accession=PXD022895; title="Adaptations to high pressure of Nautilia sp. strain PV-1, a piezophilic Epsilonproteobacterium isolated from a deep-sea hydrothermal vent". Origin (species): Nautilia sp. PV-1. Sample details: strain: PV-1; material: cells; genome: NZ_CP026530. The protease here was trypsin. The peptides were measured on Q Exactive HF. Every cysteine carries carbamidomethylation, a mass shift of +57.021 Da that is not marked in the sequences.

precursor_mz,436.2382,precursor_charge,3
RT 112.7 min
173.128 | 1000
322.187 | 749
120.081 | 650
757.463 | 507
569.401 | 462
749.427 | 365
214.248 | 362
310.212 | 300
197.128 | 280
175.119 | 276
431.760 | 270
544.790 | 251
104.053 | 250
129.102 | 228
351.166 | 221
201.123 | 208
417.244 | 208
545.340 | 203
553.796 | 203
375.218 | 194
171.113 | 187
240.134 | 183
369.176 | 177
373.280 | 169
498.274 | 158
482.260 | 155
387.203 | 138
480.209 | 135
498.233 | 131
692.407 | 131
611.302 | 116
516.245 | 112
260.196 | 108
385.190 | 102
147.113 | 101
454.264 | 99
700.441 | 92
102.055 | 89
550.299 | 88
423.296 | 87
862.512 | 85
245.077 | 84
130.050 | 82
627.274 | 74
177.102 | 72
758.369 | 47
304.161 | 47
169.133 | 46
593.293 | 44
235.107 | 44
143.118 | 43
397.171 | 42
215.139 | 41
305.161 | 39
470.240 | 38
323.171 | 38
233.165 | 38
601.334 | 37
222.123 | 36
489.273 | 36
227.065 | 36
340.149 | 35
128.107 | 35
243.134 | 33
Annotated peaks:
immonium E: 102.055
immonium F: 120.081
a2: 173.128
y1: 175.119
b2: 201.123
y2: 304.161
y6++: 375.218
y3: 417.244
y7++: 431.760
y8++: 489.273
y9-H2O++: 544.790
y4: 545.340
y9++: 553.796
y10-H2O++: 601.334
y5: 692.407
y6: 749.427
y7: 862.512
Best match: SLEDLGFKLER
Conf.: firm, 99%
Formula: C58H95N15O19
Monoisotopic mass: 1305.6929 Da
Intensity explained: 39%
From protein: tRNA uridine 5-carboxymethylaminomethyl modification enzyme MnmG (mnmG, B9L7W7)
Stretches of unproven order: S1-L2